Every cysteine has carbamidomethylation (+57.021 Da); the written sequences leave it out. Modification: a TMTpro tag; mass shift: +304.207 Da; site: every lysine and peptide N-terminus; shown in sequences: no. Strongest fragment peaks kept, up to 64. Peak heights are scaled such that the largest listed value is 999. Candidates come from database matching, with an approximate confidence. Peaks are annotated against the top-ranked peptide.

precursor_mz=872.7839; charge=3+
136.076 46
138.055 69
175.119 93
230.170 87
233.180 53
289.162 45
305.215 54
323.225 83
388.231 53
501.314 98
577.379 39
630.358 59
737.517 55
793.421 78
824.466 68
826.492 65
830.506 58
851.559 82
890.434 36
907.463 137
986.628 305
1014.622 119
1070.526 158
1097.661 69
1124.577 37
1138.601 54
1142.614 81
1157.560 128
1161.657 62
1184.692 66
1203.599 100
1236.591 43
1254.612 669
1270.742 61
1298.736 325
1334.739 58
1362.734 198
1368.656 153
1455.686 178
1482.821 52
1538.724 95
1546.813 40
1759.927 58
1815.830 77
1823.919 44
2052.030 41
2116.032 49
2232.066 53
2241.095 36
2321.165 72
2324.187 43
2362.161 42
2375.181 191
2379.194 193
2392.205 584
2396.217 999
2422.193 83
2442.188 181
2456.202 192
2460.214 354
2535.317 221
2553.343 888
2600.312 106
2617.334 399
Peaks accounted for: 175.119 = y1 +R, 289.162 = y2 +N, 388.231 = y3 +V, 501.314 = y4 +I, 630.358 = y5 +E, 793.421 = y6 +Y, 907.463 = y7 +N, 1070.526 = y8 +Y, 1157.560 = y9 +S, 1254.612 = y10 +P, 1368.656 = y11 +N, 1455.686 = y12 +S, 737.517 = b1 +K, 851.559 = b2 +N, 1014.622 = b3 +Y, 1161.657 = b4 +M(+15.99), 1362.734 = b6 +SN, 1546.813 = b8 +PS, 1823.919 = b10 +YN, 2116.032 = b12 +YE, 890.434 = y7-NH3, 1236.591 = y10-H2O, 1538.724 = y13-CH4SO, 1815.830 = y15-CH4SO, 1097.661 = b4-CH4SO, 1184.692 = b5-CH4SO, 1298.736 = b6-CH4SO, 1482.821 = b8-CH4SO, 1759.927 = b10-CH4SO, 2052.030 = b12-CH4SO, 986.628 = a3, 1334.739 = a6, 136.076 = Y immonium, 305.215 = cleaved tag
What it could be:
1. KNYM(+15.99)SNPSYNYEIVNR, probability 99%
Elemental formula: C103[13C]14H180N26[15N]4O35S; Calculated monoisotopic mass: 2615.3299 Da; Mass error: -0.0 ppm; Intensity explained: 41%; Bond coverage: 15 of 15; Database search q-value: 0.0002; Residues whose order the peaks leave open: none

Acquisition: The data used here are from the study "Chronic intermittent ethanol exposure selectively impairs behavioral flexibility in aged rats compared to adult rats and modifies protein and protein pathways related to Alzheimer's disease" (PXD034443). The analysed material came from Rattus norvegicus. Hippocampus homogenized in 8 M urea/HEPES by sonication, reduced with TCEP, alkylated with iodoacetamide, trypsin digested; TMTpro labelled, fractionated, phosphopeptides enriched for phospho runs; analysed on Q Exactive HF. Sample details: material: hippocampus; time: aged (70 weeks old at start); tmt mix: ethanol gavage and water gavage rats; fraction: 9. Cleaved with trypsin. Instrument: Q Exactive HF.